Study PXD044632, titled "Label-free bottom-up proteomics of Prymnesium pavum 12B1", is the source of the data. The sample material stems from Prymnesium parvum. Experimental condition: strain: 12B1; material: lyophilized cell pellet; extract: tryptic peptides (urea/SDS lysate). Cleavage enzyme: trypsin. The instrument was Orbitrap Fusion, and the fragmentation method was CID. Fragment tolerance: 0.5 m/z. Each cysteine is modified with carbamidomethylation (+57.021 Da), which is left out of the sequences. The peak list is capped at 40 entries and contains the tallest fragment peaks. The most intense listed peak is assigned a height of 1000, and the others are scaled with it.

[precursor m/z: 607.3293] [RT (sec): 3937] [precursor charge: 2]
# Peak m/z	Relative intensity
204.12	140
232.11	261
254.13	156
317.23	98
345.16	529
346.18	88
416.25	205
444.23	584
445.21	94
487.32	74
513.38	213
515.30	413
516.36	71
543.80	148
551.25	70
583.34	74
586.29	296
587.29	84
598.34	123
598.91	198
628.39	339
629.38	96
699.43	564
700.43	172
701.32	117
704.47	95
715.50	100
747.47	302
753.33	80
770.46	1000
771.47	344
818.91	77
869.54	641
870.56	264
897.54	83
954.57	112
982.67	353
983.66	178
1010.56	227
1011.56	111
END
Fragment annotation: y5 513.38, y6 +D 628.39, y7 +A 699.43, y8 +A 770.46, y9 +V 869.54, y10 +L 982.67, b2 +AC 232.11, b3 +L 345.16, b4 +V 444.23, b5 +A 515.30, b6 +A 586.29, b9 +DPV 897.54, b10 +I 1010.56, a5 487.32, y2 or a2 204.12, y3 or a3 317.23, y4 or a4 416.25, p-H2O^2+ 598.34, b4 13C 445.21, b5 13C 516.36, b6 13C 587.29, y6 13C 629.38, y7 13C 700.43, y8 13C 771.47, y9 13C 870.56, y10 13C 983.66, b10 13C 1011.56
ID: ACLVAADPVIGK
P(correct): 99%
Alternatives: none
Cleavages seen: 8 of 11
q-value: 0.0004
Protein match: Pyruvate kinase (AB1Y20_006567, A0AB34IXT3)
Precursor neutral mass: 1212.644 Da
Order taken from the database: A1-C2, P8-V9, G11-K12